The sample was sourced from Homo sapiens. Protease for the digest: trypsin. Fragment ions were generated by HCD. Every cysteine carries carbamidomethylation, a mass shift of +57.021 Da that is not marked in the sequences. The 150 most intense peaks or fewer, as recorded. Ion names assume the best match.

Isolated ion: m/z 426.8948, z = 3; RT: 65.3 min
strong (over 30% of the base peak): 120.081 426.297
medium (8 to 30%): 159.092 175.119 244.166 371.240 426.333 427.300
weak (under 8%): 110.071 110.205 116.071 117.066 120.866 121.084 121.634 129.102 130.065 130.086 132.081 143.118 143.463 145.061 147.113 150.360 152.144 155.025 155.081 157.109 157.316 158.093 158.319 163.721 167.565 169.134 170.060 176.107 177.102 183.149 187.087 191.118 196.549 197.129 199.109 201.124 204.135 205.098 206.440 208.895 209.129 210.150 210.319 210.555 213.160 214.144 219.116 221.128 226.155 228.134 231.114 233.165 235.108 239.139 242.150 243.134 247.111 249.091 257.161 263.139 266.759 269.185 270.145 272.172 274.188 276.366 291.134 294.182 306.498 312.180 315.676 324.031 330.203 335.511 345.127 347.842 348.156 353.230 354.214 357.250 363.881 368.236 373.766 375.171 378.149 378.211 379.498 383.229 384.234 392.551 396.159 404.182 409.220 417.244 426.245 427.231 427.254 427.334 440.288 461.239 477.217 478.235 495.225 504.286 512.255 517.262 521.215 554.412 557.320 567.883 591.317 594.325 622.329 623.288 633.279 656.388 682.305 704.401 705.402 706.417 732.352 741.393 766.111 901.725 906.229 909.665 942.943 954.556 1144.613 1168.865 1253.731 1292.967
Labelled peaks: 175.119 is y1 +R; 274.188 is y2 +V; 371.240 is y3 +P; 557.320 is y4 +W; 656.388 is y5 +V; 396.159 is b3 +FTM(+15.99); 495.225 is b4 +V; 623.288 is b5 +Q; 157.109 is y1-H2O; 158.093 is y1-NH3; 257.161 is y2-NH3; 353.230 is y3-H2O; 354.214 is y3-NH3; 231.114 is b2-H2O; 378.149 is b3-H2O; 477.217 is b4-H2O; 221.128 is a2; 169.134 is internal PV-CO; 197.129 is internal PV; 219.116 is internal M(+15.99)V-CO; 228.134 is internal VQ; 247.111 is internal M(+15.99)V; 249.091 is internal TM(+15.99); 348.156 is internal TM(+15.99)V; 375.171 is internal M(+15.99)VQ; 120.081 is F immonium; 159.092 is W immonium; 121.084 is F immonium isotope
Candidate sequences: {"FTM(+15.99)VQVWPVR": "confident, 99%"}
PTMs: oxidation on M3
Calculated mass: 1277.6591 Da
Precursor error: +2.7 ppm
Matched intensity: 33%
Backbone bonds with an ion: 7 of 9
Protein: V-type proton ATPase catalytic subunit A (ATP6V1A, P38606)
Location: 203-212
Order taken from the database: F1-M3